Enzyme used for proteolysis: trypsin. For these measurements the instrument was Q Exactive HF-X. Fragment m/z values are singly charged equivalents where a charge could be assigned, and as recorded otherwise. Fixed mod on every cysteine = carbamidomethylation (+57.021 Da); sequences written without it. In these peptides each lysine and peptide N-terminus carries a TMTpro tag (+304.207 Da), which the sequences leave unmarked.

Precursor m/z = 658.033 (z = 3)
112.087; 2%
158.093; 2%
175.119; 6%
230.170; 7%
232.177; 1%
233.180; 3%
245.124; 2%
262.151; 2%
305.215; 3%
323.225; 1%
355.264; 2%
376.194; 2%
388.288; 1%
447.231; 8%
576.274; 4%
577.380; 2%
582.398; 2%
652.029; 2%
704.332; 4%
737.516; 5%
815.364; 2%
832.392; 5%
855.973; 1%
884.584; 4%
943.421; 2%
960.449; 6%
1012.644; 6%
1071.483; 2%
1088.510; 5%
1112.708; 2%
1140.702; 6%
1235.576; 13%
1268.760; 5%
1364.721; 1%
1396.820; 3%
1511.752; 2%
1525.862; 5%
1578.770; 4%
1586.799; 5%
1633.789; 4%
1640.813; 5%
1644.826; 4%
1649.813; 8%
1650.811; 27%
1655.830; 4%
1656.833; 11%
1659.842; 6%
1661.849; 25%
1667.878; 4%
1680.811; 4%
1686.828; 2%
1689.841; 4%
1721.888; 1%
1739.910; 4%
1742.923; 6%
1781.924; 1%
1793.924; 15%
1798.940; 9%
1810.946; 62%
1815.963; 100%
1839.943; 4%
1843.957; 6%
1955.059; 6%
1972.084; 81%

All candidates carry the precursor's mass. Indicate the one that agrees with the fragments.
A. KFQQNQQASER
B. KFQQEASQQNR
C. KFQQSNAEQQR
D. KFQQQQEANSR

Answer: D, KFQQQQEANSR.

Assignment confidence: high
Peak annotations:
112.087 → imm R-NH3
158.093 → y1-NH3
175.119 → y1
245.124 → y2-NH3
262.151 → y2
305.215 → cleaved tag
376.194 → y3
447.231 → y4
576.274 → y5
652.029 → p-H2O+++
704.332 → y6
737.516 → b1
815.364 → y7-NH3
832.392 → y7
855.973 → b9++
884.584 → b2
943.421 → y8-NH3
960.449 → y8
1012.644 → b3
1071.483 → y9-NH3
1088.510 → y9
1112.708 → a4
1140.702 → b4
1235.576 → y10
1268.760 → b5
1396.820 → b6
1525.862 → b7
1972.084 → p